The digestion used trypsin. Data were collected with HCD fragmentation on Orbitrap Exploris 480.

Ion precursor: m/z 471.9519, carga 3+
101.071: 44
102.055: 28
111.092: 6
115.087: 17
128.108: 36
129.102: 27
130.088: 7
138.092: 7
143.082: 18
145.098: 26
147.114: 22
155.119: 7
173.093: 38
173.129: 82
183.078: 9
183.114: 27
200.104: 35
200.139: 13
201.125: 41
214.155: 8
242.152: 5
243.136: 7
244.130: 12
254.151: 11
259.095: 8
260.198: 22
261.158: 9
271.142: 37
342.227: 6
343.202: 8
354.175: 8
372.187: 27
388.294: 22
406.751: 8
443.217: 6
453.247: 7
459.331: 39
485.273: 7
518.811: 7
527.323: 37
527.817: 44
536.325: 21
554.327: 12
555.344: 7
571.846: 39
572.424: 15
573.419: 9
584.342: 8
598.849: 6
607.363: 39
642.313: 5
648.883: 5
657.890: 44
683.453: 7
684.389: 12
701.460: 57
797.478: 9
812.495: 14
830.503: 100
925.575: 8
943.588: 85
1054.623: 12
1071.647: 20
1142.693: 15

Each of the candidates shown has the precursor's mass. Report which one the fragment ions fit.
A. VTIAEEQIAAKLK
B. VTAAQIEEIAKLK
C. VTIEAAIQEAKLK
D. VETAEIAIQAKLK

The answer is B. Matching the b and y ions to the spectrum gives 7 for A, 16 for B, 7 for C and 5 for D.

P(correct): 0.99
Identified fragments: 101.071 is imm Q; 102.055 is imm E; 115.087 is internal AA-CO; 129.102 is y1-H2O; 130.088 is y1-NH3; 143.082 is internal AA; 145.098 is internal TA-CO; 147.114 is y1; 173.093 is internal TA; 173.129 is a2; 183.114 is b2-H2O; 200.104 is internal AQ; 200.139 is internal AK; 201.125 is b2; 214.155 is internal QI-CO; 242.152 is internal QI; 243.136 is internal IE; 244.130 is internal TAA; 254.151 is b3-H2O; 259.095 is internal EE; 260.198 is y2; 271.142 is internal AAQ; 342.227 is y6-H2O^2+; 343.202 is b4; 388.294 is y3; 406.751 is y7-H2O^2+; 443.217 is internal EEIA; 453.247 is b5-H2O; 459.331 is y4; 527.323 is y9-H2O^2+; 527.817 is y9-NH3^2+; 536.325 is y9^2+; 571.846 is y10^2+; 584.342 is b6; 598.849 is y11-NH3^2+; 607.363 is y11^2+; 648.883 is y12-H2O^2+; 657.890 is y12^2+; 683.453 is y6-H2O; 701.460 is y6; 812.495 is y7-H2O; 830.503 is y7; 925.575 is y8-H2O; 943.588 is y8; 1054.623 is y9-NH3; 1071.647 is y9; 1142.693 is y10